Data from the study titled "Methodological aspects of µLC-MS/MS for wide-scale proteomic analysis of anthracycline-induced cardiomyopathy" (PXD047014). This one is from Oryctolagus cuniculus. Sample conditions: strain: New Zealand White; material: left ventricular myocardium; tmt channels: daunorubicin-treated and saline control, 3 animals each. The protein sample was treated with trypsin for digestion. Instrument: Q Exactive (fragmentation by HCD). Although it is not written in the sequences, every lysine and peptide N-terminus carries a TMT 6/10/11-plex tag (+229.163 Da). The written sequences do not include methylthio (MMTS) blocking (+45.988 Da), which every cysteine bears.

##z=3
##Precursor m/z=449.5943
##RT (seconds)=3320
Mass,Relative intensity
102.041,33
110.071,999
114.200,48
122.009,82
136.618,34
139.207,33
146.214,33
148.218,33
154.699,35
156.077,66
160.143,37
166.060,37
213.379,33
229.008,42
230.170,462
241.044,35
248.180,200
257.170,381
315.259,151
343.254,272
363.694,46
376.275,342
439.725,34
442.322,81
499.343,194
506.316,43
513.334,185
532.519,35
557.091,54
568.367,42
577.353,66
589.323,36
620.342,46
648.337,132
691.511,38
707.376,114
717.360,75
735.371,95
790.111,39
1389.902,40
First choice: IVGCSVHK
Match confidence: very strong
Not ruled out: none found
Formula: C53[13C]8H105N13[15N]2O14S2
Monoisotopic mass: 1345.7616 Da
Error: -0.4 ppm
Bond coverage: 7 of 7
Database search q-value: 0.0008
Measured neutral mass: 1345.761 Da
Peak annotations: 110.071: imm H, 230.170: cleaved tag, 257.170: y2++, 315.259: a1, 343.254: b1, 376.275: y1, 442.322: b2, 499.343: b3, 513.334: y2, 620.342: a4, 648.337: b4, 707.376: a5, 717.360: b5-H2O, 735.371: b5